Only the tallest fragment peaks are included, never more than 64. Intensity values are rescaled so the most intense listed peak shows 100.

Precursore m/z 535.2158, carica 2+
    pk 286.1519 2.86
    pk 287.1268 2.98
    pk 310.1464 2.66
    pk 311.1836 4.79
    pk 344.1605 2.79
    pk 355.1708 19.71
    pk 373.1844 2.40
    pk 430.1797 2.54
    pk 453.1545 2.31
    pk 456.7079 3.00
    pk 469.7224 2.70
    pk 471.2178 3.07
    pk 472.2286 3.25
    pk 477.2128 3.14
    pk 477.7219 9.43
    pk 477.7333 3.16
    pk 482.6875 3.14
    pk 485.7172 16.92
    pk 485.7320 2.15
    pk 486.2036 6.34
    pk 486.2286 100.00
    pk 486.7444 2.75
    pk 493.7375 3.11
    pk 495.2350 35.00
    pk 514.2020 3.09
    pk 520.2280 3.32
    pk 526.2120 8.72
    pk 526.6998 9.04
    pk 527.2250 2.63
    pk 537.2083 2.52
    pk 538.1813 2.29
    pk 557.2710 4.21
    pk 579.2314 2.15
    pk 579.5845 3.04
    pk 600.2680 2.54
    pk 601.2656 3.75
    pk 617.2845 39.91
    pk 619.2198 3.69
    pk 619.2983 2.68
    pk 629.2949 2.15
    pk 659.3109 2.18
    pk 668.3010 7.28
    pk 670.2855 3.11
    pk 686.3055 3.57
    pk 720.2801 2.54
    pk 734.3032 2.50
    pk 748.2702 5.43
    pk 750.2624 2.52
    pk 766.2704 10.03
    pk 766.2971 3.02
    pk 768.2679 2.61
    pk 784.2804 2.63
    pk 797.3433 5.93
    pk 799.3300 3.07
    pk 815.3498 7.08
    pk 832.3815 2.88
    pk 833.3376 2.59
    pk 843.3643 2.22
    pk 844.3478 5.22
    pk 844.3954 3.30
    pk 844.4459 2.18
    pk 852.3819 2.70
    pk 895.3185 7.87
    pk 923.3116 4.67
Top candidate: RES[+79.9663]PSEER
ID confidence: 99%
PTMs: phosphorylation on S3
Molecular formula: C38H65N14O20P
Monoisotopic mass: 1068.4237 Da
Precursor mass error: -6.2 ppm
Matched intensity: 56%
Bond coverage: 5 of 7
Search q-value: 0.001
Protein: Mitotic deacetylase-associated SANT domain protein (MIDEAS, Q6PJG2)
Location: 921-928
Protein's organism: Homo sapiens
Precursor neutral mass: 1068.417 Da
Order not fixed by the main ion series: R1-E2, S5-E6
Peaks accounted for: 520.2280 y4; 617.2845 y5 +P; 784.2804 y6 +S[+79.9663]; 286.1519 b2 +RE; 453.1545 b3 +S[+79.9663]; 766.2704 b6 +PSE; 895.3185 b7 +E; 600.2680 y5-NH3; 686.3055 y6-H3PO4; 815.3498 y7-H3PO4; 355.1708 b3-H3PO4; 619.2198 b5-H2O; 668.3010 b6-H3PO4; 748.2702 b6-H2O; 797.3433 b7-H3PO4; 486.2286 precursor-H3PO4++; 526.2120 precursor-H2O++; 526.6998 precursor-NH3++

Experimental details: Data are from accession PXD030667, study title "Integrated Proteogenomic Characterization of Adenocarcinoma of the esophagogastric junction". Species sampled: Homo sapiens. Digestion was done with trypsin. The mass spectrometer was autoflex.